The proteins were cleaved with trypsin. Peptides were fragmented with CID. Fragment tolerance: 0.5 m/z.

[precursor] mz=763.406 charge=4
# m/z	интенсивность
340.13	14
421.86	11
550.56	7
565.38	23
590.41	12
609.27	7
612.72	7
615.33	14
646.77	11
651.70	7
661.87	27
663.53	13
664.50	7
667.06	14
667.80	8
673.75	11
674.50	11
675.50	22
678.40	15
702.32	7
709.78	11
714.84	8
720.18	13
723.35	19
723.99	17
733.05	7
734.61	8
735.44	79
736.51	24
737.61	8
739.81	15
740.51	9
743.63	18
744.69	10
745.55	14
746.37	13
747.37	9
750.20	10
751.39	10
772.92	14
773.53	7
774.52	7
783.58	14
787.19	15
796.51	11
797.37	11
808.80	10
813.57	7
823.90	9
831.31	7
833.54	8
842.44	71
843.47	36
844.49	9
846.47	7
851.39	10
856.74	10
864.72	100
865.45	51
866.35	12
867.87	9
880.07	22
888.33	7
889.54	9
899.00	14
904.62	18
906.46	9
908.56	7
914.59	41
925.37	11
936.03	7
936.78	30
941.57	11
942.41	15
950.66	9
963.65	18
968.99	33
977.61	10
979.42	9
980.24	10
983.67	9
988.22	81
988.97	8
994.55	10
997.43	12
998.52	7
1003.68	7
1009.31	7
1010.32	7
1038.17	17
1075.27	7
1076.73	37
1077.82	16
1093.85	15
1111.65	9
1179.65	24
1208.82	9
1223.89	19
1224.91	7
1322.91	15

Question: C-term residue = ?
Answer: Lysine, symbol K.

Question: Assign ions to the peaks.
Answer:
y5: 565.38
y6 +I: 678.40
y7 +G: 735.44
y9 +IE: 977.61
y11 +SD: 1179.65
y11++: 590.41
y13++ +GI: 675.50
y15++ +SE: 783.58
y17++ +VY: 914.59
y18++ +F: 988.22
b5: 550.56
b6 +I: 663.53
b9 +NEG: 963.65
b10 +I: 1076.73
b11 +F: 1223.89
b12 +V: 1322.91
b14++ +YS: 787.19
b16++ +EG: 880.07
b17++ +I: 936.78
b18++ +S: 980.24
y8-H2O: 846.47
y15-H2O++: 774.52
b15-H2O++: 842.44
y16++ or y8: 864.72
b6 isotope: 664.50
y7 isotope: 736.51
b10 isotope: 1077.82
b11 isotope: 1224.91

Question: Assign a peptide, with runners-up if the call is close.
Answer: ILIPLINEGIFVYSEGISDIEGIDTAMK
Confidence: very strong, 99%
Other contenders: n/a

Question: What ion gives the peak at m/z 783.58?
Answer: m/z: 783.58 | Ion: y15++ | Description: the last 15 residues (SEGISDIEGIDTAMK), charge 2+